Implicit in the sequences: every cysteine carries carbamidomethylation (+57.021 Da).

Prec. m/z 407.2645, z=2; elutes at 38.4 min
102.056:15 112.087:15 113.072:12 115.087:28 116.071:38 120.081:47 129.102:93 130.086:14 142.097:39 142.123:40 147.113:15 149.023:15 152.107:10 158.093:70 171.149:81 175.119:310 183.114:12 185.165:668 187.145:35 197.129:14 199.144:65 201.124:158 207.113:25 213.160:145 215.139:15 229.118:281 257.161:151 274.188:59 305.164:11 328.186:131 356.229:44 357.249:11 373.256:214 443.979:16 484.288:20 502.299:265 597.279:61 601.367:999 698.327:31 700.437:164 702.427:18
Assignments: 175.119: y1; 274.188: y2; 373.256: y3; 502.299: y4; 601.367: y5; 700.437: y6; 213.160: b2; 158.093: y1-17; 257.161: y2-17; 356.229: y3-17; 484.288: y4-18; 185.165: a2; 171.149: internal-VV-28; 199.144: internal-VV; 201.124: internal-VE-28; 229.118: internal-VE; 328.186: internal-VVE; 102.056: imm. E; 112.087: imm. R-17
Likeliest peptide: LVVEVVR, probability 0.99
Elemental formula: C37H68N10O10; Mass error: +3.0 ppm; Matched intensity: 87%; Bonds covered: 6 of 6; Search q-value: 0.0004; Observed mass: 812.514 Da; Residues the ladder does not order: none

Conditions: Sample conditions: material: cell pellet. The proteins had been digested by trypsin. The instrument was Q Exactive.